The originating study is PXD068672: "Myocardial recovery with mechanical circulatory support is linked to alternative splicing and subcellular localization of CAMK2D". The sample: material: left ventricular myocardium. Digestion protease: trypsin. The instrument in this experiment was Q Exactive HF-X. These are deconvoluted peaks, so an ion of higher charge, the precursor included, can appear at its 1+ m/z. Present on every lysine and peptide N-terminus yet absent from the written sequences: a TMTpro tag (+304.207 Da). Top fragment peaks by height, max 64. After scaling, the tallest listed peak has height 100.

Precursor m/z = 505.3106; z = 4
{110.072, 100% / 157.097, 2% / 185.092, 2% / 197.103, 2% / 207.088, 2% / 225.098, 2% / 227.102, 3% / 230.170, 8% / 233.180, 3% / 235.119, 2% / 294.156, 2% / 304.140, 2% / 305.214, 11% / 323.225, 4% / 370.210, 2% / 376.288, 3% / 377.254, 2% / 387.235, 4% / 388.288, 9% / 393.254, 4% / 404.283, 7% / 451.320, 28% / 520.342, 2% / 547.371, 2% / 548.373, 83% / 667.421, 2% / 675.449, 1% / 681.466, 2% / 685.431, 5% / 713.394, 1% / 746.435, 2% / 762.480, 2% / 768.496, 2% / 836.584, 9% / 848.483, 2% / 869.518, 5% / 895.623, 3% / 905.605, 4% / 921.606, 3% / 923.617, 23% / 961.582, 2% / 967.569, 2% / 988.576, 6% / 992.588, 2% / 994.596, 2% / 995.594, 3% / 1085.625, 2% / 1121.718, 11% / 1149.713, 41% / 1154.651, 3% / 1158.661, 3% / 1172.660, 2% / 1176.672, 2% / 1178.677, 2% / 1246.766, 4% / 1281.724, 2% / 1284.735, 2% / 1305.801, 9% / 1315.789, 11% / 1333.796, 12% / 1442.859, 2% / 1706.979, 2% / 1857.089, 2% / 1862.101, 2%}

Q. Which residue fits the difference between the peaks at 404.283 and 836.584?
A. Observed difference: 432.301. Matching residue: lysine (K) with a TMTpro tag. Residue mass: 432.302.

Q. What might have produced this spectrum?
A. VKSPEPSHPK [very strong]

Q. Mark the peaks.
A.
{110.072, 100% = immonium H / 157.097, 2% = internal SP-28 / 185.092, 2% = internal SP / 197.103, 2% = internal SH-28 / 207.088, 2% = internal SH-18 / 225.098, 2% = internal SH / 227.102, 3% = internal PE / 230.170, 8% = ? / 233.180, 3% = ? / 235.119, 2% = internal HP / 294.156, 2% = ? / 304.140, 2% = ? / 305.214, 11% = tag ion / 323.225, 4% = ? / 370.210, 2% = ? / 376.288, 3% = a1 / 377.254, 2% = ? / 387.235, 4% = ? / 388.288, 9% = ? / 393.254, 4% = ? / 404.283, 7% = b1 / 451.320, 28% = y1 / 520.342, 2% = internal KS / 547.371, 2% = ? / 548.373, 83% = y2 / 667.421, 2% = y3-18 / 675.449, 1% = ? / 681.466, 2% = ? / 685.431, 5% = y3 / 713.394, 1% = ? / 746.435, 2% = internal KSPE / 762.480, 2% = ? / 768.496, 2% = ? / 836.584, 9% = b2 / 848.483, 2% = ? / 869.518, 5% = y5 / 895.623, 3% = a3 / 905.605, 4% = b3-18 / 921.606, 3% = ? / 923.617, 23% = b3 / 961.582, 2% = ? / 967.569, 2% = ? / 988.576, 6% = ? / 992.588, 2% = ? / 994.596, 2% = ? / 995.594, 3% = ? / 1085.625, 2% = ? / 1121.718, 11% = a5 / 1149.713, 41% = b5 / 1154.651, 3% = ? / 1158.661, 3% = ? / 1172.660, 2% = ? / 1176.672, 2% = ? / 1178.677, 2% = ? / 1246.766, 4% = b6 / 1281.724, 2% = ? / 1284.735, 2% = ? / 1305.801, 9% = a7 / 1315.789, 11% = b7-18 / 1333.796, 12% = b7 / 1442.859, 2% = ? / 1706.979, 2% = ? / 1857.089, 2% = ? / 1862.101, 2% = ?}

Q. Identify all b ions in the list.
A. b1, b2, b3, b5, b6 and b7.

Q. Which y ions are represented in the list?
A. y1, y2, y3 and y5.

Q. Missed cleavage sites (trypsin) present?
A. Missed cleavage count: 1; located after K2.

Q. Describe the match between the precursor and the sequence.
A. With a calculated m/z of 505.3108, the error comes to -0.4 ppm.